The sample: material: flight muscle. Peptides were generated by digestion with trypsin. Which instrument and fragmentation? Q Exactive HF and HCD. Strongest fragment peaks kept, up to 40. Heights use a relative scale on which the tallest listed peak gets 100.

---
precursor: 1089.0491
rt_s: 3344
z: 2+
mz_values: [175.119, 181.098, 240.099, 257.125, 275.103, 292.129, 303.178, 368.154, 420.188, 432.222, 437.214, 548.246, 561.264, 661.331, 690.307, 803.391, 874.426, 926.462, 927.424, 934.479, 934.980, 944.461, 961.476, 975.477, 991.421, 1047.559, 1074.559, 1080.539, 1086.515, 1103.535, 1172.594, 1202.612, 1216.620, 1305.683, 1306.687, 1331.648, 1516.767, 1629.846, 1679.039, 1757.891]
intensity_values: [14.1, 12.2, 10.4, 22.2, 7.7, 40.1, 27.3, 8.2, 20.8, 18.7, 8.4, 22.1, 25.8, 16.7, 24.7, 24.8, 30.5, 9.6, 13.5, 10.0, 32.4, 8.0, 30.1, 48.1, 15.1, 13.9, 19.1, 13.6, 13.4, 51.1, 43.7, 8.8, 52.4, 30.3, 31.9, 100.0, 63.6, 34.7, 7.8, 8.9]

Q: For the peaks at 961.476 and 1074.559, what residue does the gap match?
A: With a residue mass of 113.084, leucine or isoleucine (L/I) matches the gap of 113.083.

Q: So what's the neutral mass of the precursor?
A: Subtract 1.00728 from the m/z and multiply the result by 2: 2176.084 Da.

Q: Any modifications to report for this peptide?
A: Yes. Mods: carbamidomethylation on K6.

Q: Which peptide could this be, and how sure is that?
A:
* YQQQLK[+57.0215]DIQTALEEEQR, 0.90

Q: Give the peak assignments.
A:
175.12 → y1
257.13 → internal-QQ
275.10 → b2-NH3
292.13 → b2
303.18 → y2
420.19 → b3
432.22 → y3
548.25 → b4
561.26 → y4
661.33 → b5
690.31 → y5
803.39 → y6
874.43 → y7
934.48 → y15-H2O++
934.98 → y15-NH3++
961.48 → b7
975.48 → y8
1074.56 → b8
1080.54 → precursor-NH3++
1086.52 → y9-NH3
1103.54 → y9
1202.61 → b9
1216.62 → y10
1331.65 → y11
1516.77 → y12
1629.85 → y13
1757.89 → y14